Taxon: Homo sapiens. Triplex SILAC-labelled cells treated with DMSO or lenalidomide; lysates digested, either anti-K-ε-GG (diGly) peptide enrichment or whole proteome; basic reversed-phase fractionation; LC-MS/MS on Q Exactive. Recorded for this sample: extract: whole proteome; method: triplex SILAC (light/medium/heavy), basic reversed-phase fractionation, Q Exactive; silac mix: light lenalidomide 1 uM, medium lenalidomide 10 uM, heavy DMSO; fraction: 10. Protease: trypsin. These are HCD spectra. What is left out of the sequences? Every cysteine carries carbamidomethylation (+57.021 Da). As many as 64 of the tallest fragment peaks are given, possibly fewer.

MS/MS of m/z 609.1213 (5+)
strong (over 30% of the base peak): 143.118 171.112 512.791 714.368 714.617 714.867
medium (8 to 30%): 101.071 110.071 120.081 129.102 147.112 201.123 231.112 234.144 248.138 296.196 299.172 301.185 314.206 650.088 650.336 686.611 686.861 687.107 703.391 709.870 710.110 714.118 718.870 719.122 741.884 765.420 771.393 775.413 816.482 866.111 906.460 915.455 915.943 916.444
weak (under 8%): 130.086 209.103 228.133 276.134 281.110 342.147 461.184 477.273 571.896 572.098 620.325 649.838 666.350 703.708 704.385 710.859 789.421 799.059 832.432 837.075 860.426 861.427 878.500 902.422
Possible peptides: {"AVQFTEEKLGQAEKTELDAHLENLLSK": "firm, 99%"}
Modifications: none
Monoisotopic mass: 3040.5717 Da
Mass error: -0.5 ppm
Backbone bonds with an ion: 14 of 26
From protein: Endophilin-B1 (SH3GLB1, Q9Y371)
Location: 22-48
Species: Homo sapiens
Measured neutral mass: 3040.570 Da
Residues whose order the peaks leave open: A1-V2, E7-K8, L9-K14, T15-D18, E22-N23
Assigned peaks: immonium Q 101.07; immonium H 110.07; immonium F 120.08; y1-H2O 129.10; y1-NH3 130.09; a2 143.12; y1 147.11; b2 171.11; y2 234.14; int(LLS-H2O) 296.20; b3 299.17; int(LLS) 314.21; y8++ 477.27; y9++ 512.79; y6 703.39; y19+++ 703.71; y13++ 741.88; b14-H2O++ 771.39; y21+++ 789.42; y7 816.48; y22+++ 832.43; b23+++ 861.43; y23+++ 866.11; b8-H2O 915.46; b8-NH3 916.44